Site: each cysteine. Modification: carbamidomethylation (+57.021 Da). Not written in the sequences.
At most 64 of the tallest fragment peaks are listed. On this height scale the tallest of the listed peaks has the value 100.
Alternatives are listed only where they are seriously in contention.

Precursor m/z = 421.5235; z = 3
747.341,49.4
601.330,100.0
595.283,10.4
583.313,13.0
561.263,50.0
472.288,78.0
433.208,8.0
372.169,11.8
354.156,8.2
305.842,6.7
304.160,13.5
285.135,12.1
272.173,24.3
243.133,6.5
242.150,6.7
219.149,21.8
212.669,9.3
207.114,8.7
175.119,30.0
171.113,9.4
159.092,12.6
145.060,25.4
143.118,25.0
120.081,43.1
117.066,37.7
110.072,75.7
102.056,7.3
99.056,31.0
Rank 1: GSSFHWGAEER - secure
PTMs: none | Chemical formula: C55H75N17O18 | Calculated mass: 1261.5476 Da | Error: +0.8 ppm | Intensity explained: 52% | Precursor neutral mass: 1261.549 Da | Order taken from the database: G1-S2, S3-H5, G7-A8
Assigned peaks: 175.12 = y1, 304.16 = y2, 433.21 = y3, 561.26 = y5, 747.34 = y6, 145.06 = b2, 117.07 = a2, 285.14 = internal FH, 354.16 = internal SFH-H2O, 372.17 = internal SFH, 102.06 = imm(E), 110.07 = imm(H), 120.08 = imm(F), 159.09 = imm(W)

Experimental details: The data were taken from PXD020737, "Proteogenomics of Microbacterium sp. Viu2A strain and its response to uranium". Material from Microbacterium sp. was analysed. Proteins separated briefly by SDS-PAGE, excised as polyacrylamide bands, trypsin-digested; peptides analysed by nanoLC-MS/MS on a Q Exactive HF with a 180-min gradient. Experimental condition: strain: Viu2A. Protein cleavage by trypsin. These spectra were measured on Q Exactive HF.